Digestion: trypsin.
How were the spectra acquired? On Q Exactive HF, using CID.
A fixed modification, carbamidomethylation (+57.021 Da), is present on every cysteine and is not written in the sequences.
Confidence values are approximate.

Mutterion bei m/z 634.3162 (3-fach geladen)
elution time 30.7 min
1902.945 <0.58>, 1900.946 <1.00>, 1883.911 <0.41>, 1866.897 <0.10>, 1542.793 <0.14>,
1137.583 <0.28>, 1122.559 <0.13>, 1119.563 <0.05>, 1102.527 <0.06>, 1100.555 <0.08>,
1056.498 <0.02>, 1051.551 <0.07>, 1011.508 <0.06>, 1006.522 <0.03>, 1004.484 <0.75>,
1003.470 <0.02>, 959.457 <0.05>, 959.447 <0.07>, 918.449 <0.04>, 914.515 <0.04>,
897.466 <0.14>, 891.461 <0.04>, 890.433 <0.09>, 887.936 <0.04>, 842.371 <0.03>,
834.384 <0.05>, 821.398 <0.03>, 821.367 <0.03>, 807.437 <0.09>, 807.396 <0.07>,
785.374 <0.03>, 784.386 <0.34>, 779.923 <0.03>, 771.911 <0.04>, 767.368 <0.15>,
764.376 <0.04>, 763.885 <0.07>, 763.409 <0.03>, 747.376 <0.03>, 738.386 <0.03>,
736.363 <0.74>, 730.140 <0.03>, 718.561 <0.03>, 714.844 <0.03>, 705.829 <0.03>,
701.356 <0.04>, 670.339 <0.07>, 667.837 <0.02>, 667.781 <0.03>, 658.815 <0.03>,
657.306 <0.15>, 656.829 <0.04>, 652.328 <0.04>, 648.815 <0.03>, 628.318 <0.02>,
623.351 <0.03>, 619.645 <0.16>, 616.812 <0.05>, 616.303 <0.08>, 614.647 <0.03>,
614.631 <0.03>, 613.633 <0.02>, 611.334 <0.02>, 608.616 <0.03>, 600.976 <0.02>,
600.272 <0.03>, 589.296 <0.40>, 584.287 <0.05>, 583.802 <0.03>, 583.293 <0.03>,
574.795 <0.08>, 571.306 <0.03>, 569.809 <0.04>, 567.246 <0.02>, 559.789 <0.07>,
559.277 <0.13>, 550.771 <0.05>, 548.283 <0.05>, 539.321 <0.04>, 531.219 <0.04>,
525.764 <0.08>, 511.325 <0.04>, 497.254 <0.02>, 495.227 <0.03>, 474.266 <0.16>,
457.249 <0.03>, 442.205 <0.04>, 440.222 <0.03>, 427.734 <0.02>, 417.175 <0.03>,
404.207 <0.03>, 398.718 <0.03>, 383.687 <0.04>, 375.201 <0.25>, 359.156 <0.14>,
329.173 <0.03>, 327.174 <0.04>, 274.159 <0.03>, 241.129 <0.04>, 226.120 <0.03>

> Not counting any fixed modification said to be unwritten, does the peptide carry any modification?
Yes. On the peptide: dehydration on T10.

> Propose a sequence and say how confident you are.
1) KDDPLTNLNT[-18.0106]AFDVAER | 90%

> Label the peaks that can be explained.
b2-H2O: 226.120
b3: 359.156
y3: 375.201
b7-H2O 2+: 383.687
y7 2+: 404.207
T[-18.0106]AFD internal: 417.175
y4-NH3: 457.249
y4: 474.266
b9-H2O 2+: 497.254
PLTNL internal: 539.321
y10-NH3 2+: 550.771
y10 2+: 559.277
b11 2+: 583.293
y5: 589.296
y11 2+: 616.303
precursor-H2O 3+: 628.318
b6-H2O: 652.328
b12 2+: 656.829
b6: 670.339
b13-NH3 2+: 705.829
y6: 736.363
b14 2+: 763.885
b7-NH3: 767.368
y14 2+: 771.911
b7: 784.386
y7: 807.396
y8: 890.433
b8: 897.466
y9: 1004.484
b9: 1011.508
y10-NH3: 1100.555
y14: 1542.793
precursor: 1900.946

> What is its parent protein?
Alpha-actinin-1 (Actn1, Q7TPR4), residues 198 to 214.

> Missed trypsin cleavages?
The enzyme failed to cut after K1, giving a count of 1.

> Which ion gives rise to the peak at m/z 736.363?
Peak at m/z 736.363, assigned y6: the last 6 residues (FDVAER), charge 1+.

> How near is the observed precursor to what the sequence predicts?
A theoretical m/z of 634.3182 puts the error at -3.1 ppm.